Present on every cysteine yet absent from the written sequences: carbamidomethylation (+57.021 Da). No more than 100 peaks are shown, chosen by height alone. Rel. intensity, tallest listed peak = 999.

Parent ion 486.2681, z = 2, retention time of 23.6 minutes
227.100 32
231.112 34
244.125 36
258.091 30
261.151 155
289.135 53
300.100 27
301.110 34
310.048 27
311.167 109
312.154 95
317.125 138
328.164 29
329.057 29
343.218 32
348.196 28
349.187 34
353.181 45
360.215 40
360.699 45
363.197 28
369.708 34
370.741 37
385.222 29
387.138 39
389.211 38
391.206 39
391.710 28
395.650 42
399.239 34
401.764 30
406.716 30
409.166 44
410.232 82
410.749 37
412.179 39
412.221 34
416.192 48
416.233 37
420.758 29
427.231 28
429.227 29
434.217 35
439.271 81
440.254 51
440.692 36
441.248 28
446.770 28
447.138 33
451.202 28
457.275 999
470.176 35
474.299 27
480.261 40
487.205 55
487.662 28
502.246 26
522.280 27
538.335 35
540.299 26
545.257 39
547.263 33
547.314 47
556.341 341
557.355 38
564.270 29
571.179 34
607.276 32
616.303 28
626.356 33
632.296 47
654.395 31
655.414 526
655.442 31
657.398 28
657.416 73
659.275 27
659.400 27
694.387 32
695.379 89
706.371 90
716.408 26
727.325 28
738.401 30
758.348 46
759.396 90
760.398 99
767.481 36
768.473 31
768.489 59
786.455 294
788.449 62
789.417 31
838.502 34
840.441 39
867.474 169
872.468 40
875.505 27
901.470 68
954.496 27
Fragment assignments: int(MV) 231.112, y2-17 244.125, y2 261.151, a3 289.135, b3-17 300.100, int(PVN) 311.167, b3 317.125, y3 360.215, y7-17^2 385.222, b4 416.192, int(MVVP) 427.231, y4-17 440.254, y4 457.275, y5 556.341, y6 655.414, y7 786.455, y8-17 840.441
Hits:
1) NAMVVPVNK (0.99)
Modified residues: none
Calculated monoisotopic mass: 970.5270 Da
Share of listed intensity explained: 46%
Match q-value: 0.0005
Protein match: Cytochrome c oxidase subunit 2 (coxB, A0A0H3CF54)
Residues: 182-190

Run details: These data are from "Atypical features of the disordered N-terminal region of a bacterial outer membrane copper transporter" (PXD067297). The biological source of the sample is Caulobacter vibrioides NA1000. The proteins had been digested by trypsin. The mass spectrometer was timsTOF Pro.